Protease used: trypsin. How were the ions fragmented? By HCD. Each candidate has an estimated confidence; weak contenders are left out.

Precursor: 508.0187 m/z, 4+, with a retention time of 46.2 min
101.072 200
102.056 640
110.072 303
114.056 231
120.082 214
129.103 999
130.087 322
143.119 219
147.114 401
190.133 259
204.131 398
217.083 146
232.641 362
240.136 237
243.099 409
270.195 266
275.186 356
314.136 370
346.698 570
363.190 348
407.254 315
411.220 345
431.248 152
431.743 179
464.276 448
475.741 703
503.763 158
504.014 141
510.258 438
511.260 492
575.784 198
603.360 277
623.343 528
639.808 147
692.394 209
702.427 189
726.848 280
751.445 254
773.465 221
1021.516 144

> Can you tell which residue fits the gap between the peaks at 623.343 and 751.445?
Gap of 128.102 observed, consistent with residue mass 128.095 for lysine (K).

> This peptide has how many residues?
It contains 17 residues.

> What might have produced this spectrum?
RLHGLDEEAEQKLFSEK
How sure: almost certain
Alternatives: none close

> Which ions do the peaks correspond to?
101.072 -> immonium Q; 102.056 -> immonium E; 110.072 -> immonium H; 120.082 -> immonium F; 129.103 -> y1-H2O; 130.087 -> y1-NH3; 147.114 -> y1; 204.131 -> b3++; 217.083 -> SE internal; 232.641 -> b4++; 270.195 -> b2; 346.698 -> b6++; 363.190 -> y3; 407.254 -> b3; 411.220 -> b7++; 431.248 -> y7-H2O++; 431.743 -> y7-NH3++; 464.276 -> b4; 475.741 -> b8++; 503.763 -> p-NH3++++; 504.014 -> p-NH3++++ isotope; 510.258 -> y4; 511.260 -> b9++; 575.784 -> b10++; 623.343 -> y5; 639.808 -> b11++; 692.394 -> b6; 726.848 -> y12++; 751.445 -> y6; 1021.516 -> b9

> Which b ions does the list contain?
b2, b3, b4, b6, b7, b8, b9, b10 and b11.

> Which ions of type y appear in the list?
y1, y3, y4, y5, y6 and y12.

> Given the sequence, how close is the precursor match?
The calculated m/z equals 508.0142; accordingly, the error equals +8.9 ppm.